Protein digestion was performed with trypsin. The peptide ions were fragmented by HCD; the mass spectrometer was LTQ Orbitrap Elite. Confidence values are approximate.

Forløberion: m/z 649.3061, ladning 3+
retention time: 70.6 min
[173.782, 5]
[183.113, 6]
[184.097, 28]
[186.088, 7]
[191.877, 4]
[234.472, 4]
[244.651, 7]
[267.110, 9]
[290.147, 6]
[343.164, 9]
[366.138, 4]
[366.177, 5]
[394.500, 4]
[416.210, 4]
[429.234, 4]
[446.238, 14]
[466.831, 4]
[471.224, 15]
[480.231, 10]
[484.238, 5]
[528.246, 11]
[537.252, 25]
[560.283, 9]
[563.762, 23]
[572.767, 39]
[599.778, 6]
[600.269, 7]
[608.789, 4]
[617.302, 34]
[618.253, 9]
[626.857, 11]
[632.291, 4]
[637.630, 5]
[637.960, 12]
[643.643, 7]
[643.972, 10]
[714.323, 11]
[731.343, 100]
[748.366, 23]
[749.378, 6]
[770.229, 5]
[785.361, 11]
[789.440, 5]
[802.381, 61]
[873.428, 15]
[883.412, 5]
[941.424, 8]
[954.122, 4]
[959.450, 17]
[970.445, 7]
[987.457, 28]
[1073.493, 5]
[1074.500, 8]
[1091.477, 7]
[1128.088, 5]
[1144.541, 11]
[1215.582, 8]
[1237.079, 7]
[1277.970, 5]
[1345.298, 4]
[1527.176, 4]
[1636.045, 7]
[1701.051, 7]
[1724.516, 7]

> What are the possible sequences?
1) EHSTYLK[Succinyl]NAANGNGVDR (confidence 0.99)

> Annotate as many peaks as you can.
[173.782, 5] n/a
[183.113, 6] n/a
[184.097, 28] n/a
[186.088, 7] int NA
[191.877, 4] n/a
[234.472, 4] n/a
[244.651, 7] n/a
[267.110, 9] b2+
[290.147, 6] y2+
[343.164, 9] int K[Succinyl]N
[366.138, 4] n/a
[366.177, 5] b6++
[394.500, 4] n/a
[416.210, 4] n/a
[429.234, 4] n/a
[446.238, 14] y4+
[466.831, 4] n/a
[471.224, 15] b7-H2O++
[480.231, 10] b7++
[484.238, 5] n/a
[528.246, 11] b8-H2O++
[537.252, 25] b8++
[560.283, 9] y5+
[563.762, 23] b9-H2O++
[572.767, 39] b9++
[599.778, 6] b10-NH3++
[600.269, 7] y6-NH3+
[608.789, 4] n/a
[617.302, 34] y6+
[618.253, 9] b5+
[626.857, 11] n/a
[632.291, 4] n/a
[637.630, 5] n/a
[637.960, 12] n/a
[643.643, 7] parent-NH3+++
[643.972, 10] parent-NH3+++ isotope
[714.323, 11] y7-NH3+
[731.343, 100] b6+
[748.366, 23] n/a
[749.378, 6] n/a
[770.229, 5] n/a
[785.361, 11] y8-NH3+
[789.440, 5] n/a
[802.381, 61] y8+
[873.428, 15] y9+
[883.412, 5] n/a
[941.424, 8] b7-H2O+
[954.122, 4] n/a
[959.450, 17] b7+
[970.445, 7] y10-NH3+
[987.457, 28] y10+
[1073.493, 5] b8+
[1074.500, 8] n/a
[1091.477, 7] n/a
[1128.088, 5] n/a
[1144.541, 11] b9+
[1215.582, 8] b10+
[1237.079, 7] n/a
[1277.970, 5] n/a
[1345.298, 4] n/a
[1527.176, 4] n/a
[1636.045, 7] n/a
[1701.051, 7] n/a
[1724.516, 7] n/a